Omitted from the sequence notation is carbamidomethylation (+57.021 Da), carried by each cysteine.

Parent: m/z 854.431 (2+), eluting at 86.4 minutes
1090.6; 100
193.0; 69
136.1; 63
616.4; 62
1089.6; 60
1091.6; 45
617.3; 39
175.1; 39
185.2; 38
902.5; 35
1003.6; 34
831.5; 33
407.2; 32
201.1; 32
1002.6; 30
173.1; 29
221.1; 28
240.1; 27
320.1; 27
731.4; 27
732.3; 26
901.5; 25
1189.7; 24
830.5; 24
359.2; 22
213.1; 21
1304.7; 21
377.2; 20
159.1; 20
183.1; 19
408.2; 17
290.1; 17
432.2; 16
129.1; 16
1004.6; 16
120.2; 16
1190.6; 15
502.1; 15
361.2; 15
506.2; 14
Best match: LSGFDVSTAVDGAEALR, probability 99%
Modified residues: none; Elemental formula: C73H118N20O27; Intensity explained: 36%; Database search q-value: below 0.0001; Measured neutral mass: 1706.847 Da
Matched peaks: 120.2 -> imm. F | 173.1 -> a2 | 175.1 -> y1 | 183.1 -> b2-H2O | 201.1 -> b2 | 240.1 -> b3-H2O | 359.2 -> y3 | 377.2 -> a4 | 502.1 -> b5-H2O | 616.4 -> y6 | 731.4 -> y7 | 830.5 -> y8 | 901.5 -> y9 | 1002.6 -> y10 | 1089.6 -> y11

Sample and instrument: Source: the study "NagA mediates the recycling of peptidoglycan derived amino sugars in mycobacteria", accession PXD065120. Material from Mycolicibacterium smegmatis was analysed. Sample details: material: whole cells; medium: Middlebrook 7H9; time: mid-exponential phase (OD600 0.8); genotype: nagA deletion mutant. Digested with trypsin. The mass spectrometer used for acquisition was Orbitrap Fusion. Low-resolution MS/MS; allow 0.5 m/z on fragment masses.